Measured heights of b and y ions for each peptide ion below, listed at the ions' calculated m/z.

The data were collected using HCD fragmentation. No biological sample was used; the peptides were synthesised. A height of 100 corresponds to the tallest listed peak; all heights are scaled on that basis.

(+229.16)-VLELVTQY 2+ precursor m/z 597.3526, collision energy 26
182.081 : 5% (y1)
310.140 : 11% (y2)
329.239 : 2% (b1)
411.187 : 11% (y3)
571.365 : 18% (b3)
684.449 : 70% (b4)
783.518 : 100% (b5)
884.565 : 37% (b6)
1012.624 : 6% (b7)

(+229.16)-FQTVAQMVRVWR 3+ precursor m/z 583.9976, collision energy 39
175.119 : 89% (y1)
308.688 : 4% (y4++)
361.198 : 18% (y2)
377.239 : 31% (b1)
423.742 : 5% (y6++)
460.267 : 26% (y3)
487.771 : 3% (y7++)
505.297 : 45% (b2)
523.290 : 9% (y8++)
572.824 : 8% (y9++)
606.345 : 100% (b3)
616.368 : 3% (y4)
623.348 : 18% (y10++)
645.863 : 27% (b9++)
687.377 : 38% (y11++)
695.397 : 16% (b10++)
705.413 : 44% (b4)
715.436 : 2% (y5)
776.450 : 35% (b5)
788.437 : 25% (b11++)
846.477 : 4% (y6)
904.509 : 18% (b6)
974.535 : 3% (y7)
1035.549 : 3% (b7)
1045.572 : 5% (y8)
1245.688 : 2% (y10)

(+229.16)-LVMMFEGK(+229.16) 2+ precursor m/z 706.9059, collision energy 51
343.254 : 100% (b1)
376.276 : 7% (y1)
433.297 : 17% (y2)
442.323 : 60% (b2)
562.340 : 6% (y3)
573.363 : 30% (b3)
704.404 : 6% (b4)
709.408 : 4% (y4)
840.449 : 1% (y5)

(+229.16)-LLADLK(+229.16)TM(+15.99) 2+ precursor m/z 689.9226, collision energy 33
166.053 : 1% (y1)
267.101 : 3% (y2)
343.254 : 84% (b1)
456.338 : 48% (b2)
527.375 : 25% (b3)
556.876 : 63% (b6++)
607.400 : 61% (b7++)
624.359 : 10% (y3)
642.402 : 100% (b4)
737.443 : 37% (y4)
755.486 : 17% (b5)
852.470 : 10% (y5)
923.507 : 16% (y6)
1036.591 : 21% (y7)
1112.744 : 2% (b6)

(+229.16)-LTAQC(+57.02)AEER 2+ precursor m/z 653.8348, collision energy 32
175.119 : 66% (y1)
304.162 : 100% (y2)
343.254 : 45% (b1)
433.204 : 3% (y3)
444.302 : 21% (b2)
504.241 : 4% (y4)
515.339 : 16% (b3)
643.398 : 28% (b4)
664.272 : 8% (y5)
792.331 : 10% (y6)
803.428 : 22% (b5)
863.368 : 21% (y7)
874.465 : 25% (b6)
964.415 : 62% (y8)
1003.508 : 76% (b7)
1132.551 : 30% (b8)

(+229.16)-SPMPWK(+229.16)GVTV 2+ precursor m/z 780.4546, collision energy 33
219.134 : 4% (y2)
317.202 : 100% (b1)
318.202 : 7% (y3)
414.255 : 2% (b2)
508.311 : 21% (y7++)
545.295 : 42% (b3)
573.831 : 2% (y8++)
593.346 : 42% (b6++)
621.857 : 30% (b7++)
622.357 : 23% (y9++)
642.348 : 1% (b4)
671.391 : 77% (b8++)
721.915 : 49% (b9++)
732.482 : 16% (y5)
828.428 : 7% (b5)
918.561 : 4% (y6)
1015.614 : 47% (y7)
1146.654 : 5% (y8)
1242.707 : 2% (b7)
1243.707 : 44% (y9)

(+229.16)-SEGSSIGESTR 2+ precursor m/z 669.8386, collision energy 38
175.119 : 100% (y1)
276.167 : 16% (y2)
317.202 : 36% (b1)
363.199 : 78% (y3)
446.245 : 39% (b2)
503.266 : 10% (b3)
549.263 : 20% (y5)
590.298 : 27% (b4)
662.347 : 9% (y6)
677.330 : 77% (b5)
749.379 : 14% (y7)
790.414 : 52% (b6)
836.411 : 11% (y8)
847.436 : 43% (b7)
893.432 : 57% (y9)
976.478 : 79% (b8)
1022.475 : 23% (y10)
1063.510 : 16% (b9)
1164.558 : 23% (b10)

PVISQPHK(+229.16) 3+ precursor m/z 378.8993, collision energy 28
197.128 : 26% (b2)
257.171 : 39% (y2++)
305.697 : 100% (y3++)
310.213 : 3% (b3)
369.727 : 3% (y4++)
376.276 : 67% (y1)
397.245 : 2% (b4)
413.243 : 19% (y5++)
469.785 : 26% (y6++)
513.335 : 34% (y2)
519.319 : 15% (y7++)
525.303 : 2% (b5)
610.387 : 99% (y3)
825.478 : 7% (y5)

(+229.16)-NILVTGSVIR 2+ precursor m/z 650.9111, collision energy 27
175.119 : 100% (y1)
288.203 : 7% (y2)
344.213 : 66% (b1)
387.271 : 3% (y3)
457.297 : 59% (b2)
474.303 : 3% (y4)
531.325 : 12% (y5)
570.381 : 44% (b3)
632.373 : 30% (y6)
669.450 : 45% (b4)
731.441 : 29% (y7)
770.497 : 12% (b5)
827.519 : 6% (b6)
844.525 : 46% (y8)
914.551 : 14% (b7)
957.609 : 23% (y9)
1013.619 : 20% (b8)
1126.703 : 20% (b9)

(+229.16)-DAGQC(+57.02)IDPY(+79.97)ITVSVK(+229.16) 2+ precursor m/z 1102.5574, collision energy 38
345.197 : 49% (b1)
376.276 : 79% (y1)
416.234 : 24% (b2)
473.256 : 16% (b3)
475.344 : 21% (y2)
562.376 : 54% (y3)
601.314 : 25% (b4)
661.445 : 14% (y4)
761.345 : 37% (b5)
762.492 : 19% (y5)
874.429 : 18% (b6)
875.576 : 6% (y6)
989.456 : 100% (b7)
1215.659 : 22% (y8)

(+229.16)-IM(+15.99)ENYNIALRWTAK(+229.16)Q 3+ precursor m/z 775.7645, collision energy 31
147.076 : 80% (y1)
343.254 : 100% (b1)
490.290 : 20% (b2)
504.334 : 30% (y2)
509.803 : 20% (y6++)
575.371 : 40% (y3)
619.332 : 30% (b3)
658.406 : 20% (y9++)
676.419 : 70% (y4)
732.398 : 60% (b10++)
853.981 : 90% (y12++)
862.498 : 100% (y5)
918.502 : 50% (y13++)
992.020 : 70% (y14++)
1010.481 : 40% (b6)
1194.603 : 30% (b8)

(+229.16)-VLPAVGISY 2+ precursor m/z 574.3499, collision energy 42
182.081 : 38% (y1)
269.113 : 22% (y2)
329.239 : 44% (b1)
442.323 : 90% (b2)
539.375 : 9% (b3)
610.413 : 100% (b4)
709.481 : 26% (b5)
766.502 : 77% (b6)
879.586 : 2% (b7)

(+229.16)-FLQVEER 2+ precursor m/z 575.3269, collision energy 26
175.119 : 39% (y1)
304.162 : 100% (y2)
377.239 : 11% (b1)
433.204 : 1% (y3)
490.323 : 8% (b2)
532.273 : 3% (y4)
618.381 : 15% (b3)
660.331 : 4% (y5)
717.450 : 15% (b4)
773.415 : 10% (y6)
846.492 : 71% (b5)
975.535 : 22% (b6)